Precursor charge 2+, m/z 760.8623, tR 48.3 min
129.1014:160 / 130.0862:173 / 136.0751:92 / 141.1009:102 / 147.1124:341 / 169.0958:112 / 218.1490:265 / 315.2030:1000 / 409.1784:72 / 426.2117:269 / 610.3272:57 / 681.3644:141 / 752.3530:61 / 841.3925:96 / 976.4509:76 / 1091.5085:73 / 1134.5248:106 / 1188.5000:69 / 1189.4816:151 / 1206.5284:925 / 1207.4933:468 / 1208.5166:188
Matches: {"RPGDIAAC[Carbamidomethyl]YSDPAK": "firm"}
Chemical formula: C64H101N19O22S
Mass error: +0.7 ppm
Matched intensity: 83%
Cleavages seen: 8 of 13
From protein: UDP-glucose 4-epimerase (galE-1, A0A0H2ZN75)
Residues: 293-306
Taxon: Streptococcus pneumoniae
Fragment assignments:
  129.10 y(1)-H2O
  130.09 y(1)-NH3
  136.08 immonium Y
  141.10 PA-CO internal
  147.11 y(1)
  169.10 PA internal
  218.15 y(2)
  315.20 y(3)
  409.18 b(4)-NH3
  426.21 b(4)
  610.33 b(6)
  681.36 b(7)
  752.35 parent-NH3^2+
  841.39 b(8)
  1091.51 b(10)
  1188.50 b(11)-H2O
  1189.48 b(11)-NH3
  1206.53 b(11)

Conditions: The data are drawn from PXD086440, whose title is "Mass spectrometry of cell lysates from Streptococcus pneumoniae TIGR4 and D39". The study's record names Streptococcus pneumoniae TIGR4 and Streptococcus pneumoniae D39. Filtered lysates separated on Superdex 75 SEC; fractions 4-5 concentrated (10 kDa cutoff), run on 12% SDS-PAGE, Coomassie-stained bands excised and trypsin-digested; LC-MS/MS on Q Exactive HF. Proteolysis: trypsin. Spectra from Q Exactive HF.